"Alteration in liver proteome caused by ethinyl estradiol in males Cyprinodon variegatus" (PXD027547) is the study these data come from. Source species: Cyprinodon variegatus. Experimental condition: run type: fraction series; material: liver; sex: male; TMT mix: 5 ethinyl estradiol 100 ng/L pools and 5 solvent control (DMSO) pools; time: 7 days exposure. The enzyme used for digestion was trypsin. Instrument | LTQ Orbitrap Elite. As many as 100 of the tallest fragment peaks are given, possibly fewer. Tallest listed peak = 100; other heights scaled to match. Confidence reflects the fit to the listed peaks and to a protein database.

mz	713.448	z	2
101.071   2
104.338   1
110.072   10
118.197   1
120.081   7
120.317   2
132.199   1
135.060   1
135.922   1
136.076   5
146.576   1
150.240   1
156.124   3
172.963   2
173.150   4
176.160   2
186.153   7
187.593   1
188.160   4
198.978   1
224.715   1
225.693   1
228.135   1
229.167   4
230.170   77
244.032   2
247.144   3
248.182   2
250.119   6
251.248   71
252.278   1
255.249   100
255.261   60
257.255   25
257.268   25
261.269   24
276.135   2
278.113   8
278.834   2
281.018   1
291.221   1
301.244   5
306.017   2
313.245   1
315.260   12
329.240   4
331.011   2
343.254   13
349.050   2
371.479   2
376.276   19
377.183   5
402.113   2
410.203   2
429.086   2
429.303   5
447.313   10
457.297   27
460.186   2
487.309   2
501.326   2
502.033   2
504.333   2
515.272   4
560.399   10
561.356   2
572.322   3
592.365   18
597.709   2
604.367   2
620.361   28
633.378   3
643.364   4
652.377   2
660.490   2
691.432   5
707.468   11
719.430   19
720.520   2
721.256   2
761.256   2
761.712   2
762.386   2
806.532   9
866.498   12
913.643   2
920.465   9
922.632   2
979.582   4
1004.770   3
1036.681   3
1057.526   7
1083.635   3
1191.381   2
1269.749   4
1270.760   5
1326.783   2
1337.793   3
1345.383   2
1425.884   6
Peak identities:
ion	m/z
y1	376.276
y2	447.313
y3	560.399
y4	707.468
y5	806.532
y7	1083.635
b1	343.254
b2	457.297
b3	620.361
b4	719.430
b5	866.498
b6	979.582
a1	315.260
a2	429.303
a3	592.365
a4	691.432
p	1425.884
internal NYV	377.183
immonium F	120.081
immonium Y	136.076
tag ion	230.170
Candidate sequences:
1. [TMT6plex]-LNYVFLAK[TMT6plex] | secure
Modifications: a TMT 6/10/11-plex tag on the N-terminus and a TMT 6/10/11-plex tag on K8
Theoretical neutral mass: 1424.8797 Da
Share of listed intensity explained: 38%
Bond coverage: 7 of 7
Measured neutral mass: 1424.881 Da
Residues the ladder does not order: none